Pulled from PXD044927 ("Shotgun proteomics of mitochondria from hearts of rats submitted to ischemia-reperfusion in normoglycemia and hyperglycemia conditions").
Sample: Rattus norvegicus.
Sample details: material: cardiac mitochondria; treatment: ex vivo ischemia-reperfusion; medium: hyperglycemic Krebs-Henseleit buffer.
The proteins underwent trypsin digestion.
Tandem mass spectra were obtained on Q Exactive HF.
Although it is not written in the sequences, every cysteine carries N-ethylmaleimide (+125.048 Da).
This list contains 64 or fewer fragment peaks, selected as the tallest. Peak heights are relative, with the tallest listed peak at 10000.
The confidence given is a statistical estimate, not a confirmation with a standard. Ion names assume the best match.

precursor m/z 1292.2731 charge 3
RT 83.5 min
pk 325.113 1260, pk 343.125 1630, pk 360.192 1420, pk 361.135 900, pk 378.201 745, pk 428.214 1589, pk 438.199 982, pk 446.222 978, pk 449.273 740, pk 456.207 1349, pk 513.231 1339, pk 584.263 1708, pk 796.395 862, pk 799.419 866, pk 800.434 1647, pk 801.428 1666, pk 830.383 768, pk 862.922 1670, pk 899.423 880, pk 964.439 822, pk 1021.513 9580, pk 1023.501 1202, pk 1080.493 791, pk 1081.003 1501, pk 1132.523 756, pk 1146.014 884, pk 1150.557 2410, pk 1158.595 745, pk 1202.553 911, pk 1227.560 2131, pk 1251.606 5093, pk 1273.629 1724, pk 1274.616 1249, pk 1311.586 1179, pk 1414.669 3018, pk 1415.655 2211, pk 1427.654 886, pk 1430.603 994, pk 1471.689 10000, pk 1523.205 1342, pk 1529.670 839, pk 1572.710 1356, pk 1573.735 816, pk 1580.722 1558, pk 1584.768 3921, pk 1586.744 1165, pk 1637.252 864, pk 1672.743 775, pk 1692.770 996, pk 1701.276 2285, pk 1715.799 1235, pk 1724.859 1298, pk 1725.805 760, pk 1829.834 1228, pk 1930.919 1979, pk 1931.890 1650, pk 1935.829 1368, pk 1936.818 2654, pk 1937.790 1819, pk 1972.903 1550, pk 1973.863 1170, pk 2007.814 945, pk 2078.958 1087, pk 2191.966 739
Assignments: 343.125 = b(4)-H2O | 361.135 = b(4) | 456.207 = b(5)-H2O | 513.231 = b(6)-H2O | 584.263 = b(7)-H2O | 796.395 = y(6) | 830.383 = b(9) | 899.423 = b(17) 2+ | 964.439 = b(18)-NH3 2+ | 1021.513 = y(8) | 1023.501 = b(19) 2+ | 1080.493 = b(20) 2+ | 1081.003 = b(20) 2+ isotope | 1132.523 = y(9)-H2O | 1146.014 = b(21) 2+ | 1150.557 = y(9) | 1158.595 = b(12) | 1202.553 = b(22) 2+ | 1251.606 = y(10) | 1273.629 = b(13) | 1414.669 = y(11) | 1415.655 = y(23) 2+ | 1427.654 = b(26) 2+ | 1471.689 = y(12) | 1523.205 = y(25) 2+ | 1580.722 = y(26) 2+ | 1584.768 = y(13) | 1637.252 = y(27) 2+ | 1692.770 = y(29)-NH3 2+ | 1701.276 = y(29) 2+ | 1715.799 = y(14) | 1829.834 = y(15) | 1930.919 = y(16)
Proposed peptide: EGSSIGAIDSKLDWSHNFTNMLGYTEPQFTELMR (almost certain, 99%)
Chemical formula: C170H256N44O56S2
Calculated monoisotopic mass: 3873.7978 Da
Share of listed intensity explained: 63%
Bonds covered: 19 of 33
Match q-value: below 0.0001
Observed mass: 3873.797 Da
Stretches of unproven order: E1-S4, G6-A7, S10-K11, W14-N17, P27-Q28, F29-R34